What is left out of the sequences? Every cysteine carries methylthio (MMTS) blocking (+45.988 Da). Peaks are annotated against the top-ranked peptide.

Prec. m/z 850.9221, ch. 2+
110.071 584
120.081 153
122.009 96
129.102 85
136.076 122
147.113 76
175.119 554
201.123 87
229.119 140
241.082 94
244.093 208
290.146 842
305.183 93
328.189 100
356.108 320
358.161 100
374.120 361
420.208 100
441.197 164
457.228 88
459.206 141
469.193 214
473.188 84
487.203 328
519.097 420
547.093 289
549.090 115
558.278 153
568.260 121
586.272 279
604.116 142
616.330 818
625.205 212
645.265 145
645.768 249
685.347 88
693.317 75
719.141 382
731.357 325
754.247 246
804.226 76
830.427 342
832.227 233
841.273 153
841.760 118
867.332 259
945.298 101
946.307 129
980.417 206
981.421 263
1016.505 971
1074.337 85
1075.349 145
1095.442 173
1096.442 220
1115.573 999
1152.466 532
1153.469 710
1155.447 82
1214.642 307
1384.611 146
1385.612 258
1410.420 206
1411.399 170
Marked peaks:
| m/z | ion |
|---|---|
| 129.102 | y1-H2O |
| 147.113 | y1 |
| 241.082 | b2-H2O |
| 305.183 | y3 |
| 328.189 | int(DLV) |
| 356.108 | b3-H2O |
| 358.161 | int(EDL) |
| 374.120 | b3 |
| 420.208 | y4 |
| 457.228 | int(EDLV) |
| 459.206 | a4 |
| 469.193 | b4-H2O |
| 487.203 | b4 |
| 558.278 | a5 |
| 568.260 | b5-H2O |
| 586.272 | b5 |
| 616.330 | y6 |
| 685.347 | b6 |
| 731.357 | y7 |
| 830.427 | y8 |
| 1016.505 | y9 |
| 1115.573 | y10 |
| 1214.642 | y11 |
Likeliest peptide: EEDLVVWVDPVDGTK (confidence 99%)
Modified residues: none
Chemical formula: C76H117N17O27
Monoisotopic mass: 1699.8305 Da
Mass error: -0.5 ppm
Explained intensity: 40%
Bonds covered: 10 of 14
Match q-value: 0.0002
Source protein: 3'(2'),5'-bisphosphate nucleotidase 1 (Bpnt1, Q9Z1N4)
Species: Rattus norvegicus
Measured neutral mass: 1699.830 Da

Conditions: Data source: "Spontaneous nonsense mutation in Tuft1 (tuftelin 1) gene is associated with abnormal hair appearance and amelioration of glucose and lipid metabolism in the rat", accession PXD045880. The material is from Rattus norvegicus. Conditions of this sample: strain: BXH6 recombinant inbred; material: liver; genotype: wild type. The peptides come from proteins digested with trypsin. Setup: Orbitrap Exploris 480, HCD.